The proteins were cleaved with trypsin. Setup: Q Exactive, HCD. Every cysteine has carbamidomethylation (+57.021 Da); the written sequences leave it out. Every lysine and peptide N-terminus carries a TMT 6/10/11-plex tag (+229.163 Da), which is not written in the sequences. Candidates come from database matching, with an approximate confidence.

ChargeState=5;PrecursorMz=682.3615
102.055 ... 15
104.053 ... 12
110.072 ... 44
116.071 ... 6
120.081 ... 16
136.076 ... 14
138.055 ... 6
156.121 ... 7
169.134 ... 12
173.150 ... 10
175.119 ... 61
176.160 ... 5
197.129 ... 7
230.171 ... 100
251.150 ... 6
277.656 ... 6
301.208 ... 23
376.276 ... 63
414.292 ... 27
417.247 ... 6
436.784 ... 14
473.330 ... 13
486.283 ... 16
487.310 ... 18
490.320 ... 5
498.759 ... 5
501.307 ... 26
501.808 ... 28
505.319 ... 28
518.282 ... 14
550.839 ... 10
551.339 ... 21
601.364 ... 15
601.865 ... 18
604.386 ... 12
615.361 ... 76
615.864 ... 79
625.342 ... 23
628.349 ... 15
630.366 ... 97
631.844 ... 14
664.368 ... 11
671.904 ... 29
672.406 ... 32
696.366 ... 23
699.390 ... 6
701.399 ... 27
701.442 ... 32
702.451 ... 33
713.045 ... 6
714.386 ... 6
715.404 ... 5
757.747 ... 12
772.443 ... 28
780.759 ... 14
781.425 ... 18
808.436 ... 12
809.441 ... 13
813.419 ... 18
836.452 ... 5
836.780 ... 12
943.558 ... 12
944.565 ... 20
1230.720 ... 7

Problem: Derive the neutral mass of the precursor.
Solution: Result 3406.771 Da; calc: (m/z − 1.00728) × 5.

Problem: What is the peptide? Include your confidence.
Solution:
1) AITDAAM(ox)M(ox)AEELKKEQDTSAHLER	firm, 99%

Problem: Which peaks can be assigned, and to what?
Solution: 230.171 is whole tag; 630.366 is b4; 175.119 is y1; 110.072 is imm(H); 772.443 is b6; 414.292 is b2; 701.399 is b5; 625.342 is y5; 301.208 is b1; 781.425 is y16+++; 813.419 is y7; 102.055 is imm(E); 104.053 is imm(M); 757.747 is y15+++; 277.656 is y4++; 417.247 is y3

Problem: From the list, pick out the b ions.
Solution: b1, b2, b4, b5 and b6.

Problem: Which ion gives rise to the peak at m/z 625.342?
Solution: m/z 625.342, ion y5, the last 5 residues (AHLER), charge 1+.

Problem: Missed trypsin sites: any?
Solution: Yes: after K13 and K14 (2 in all).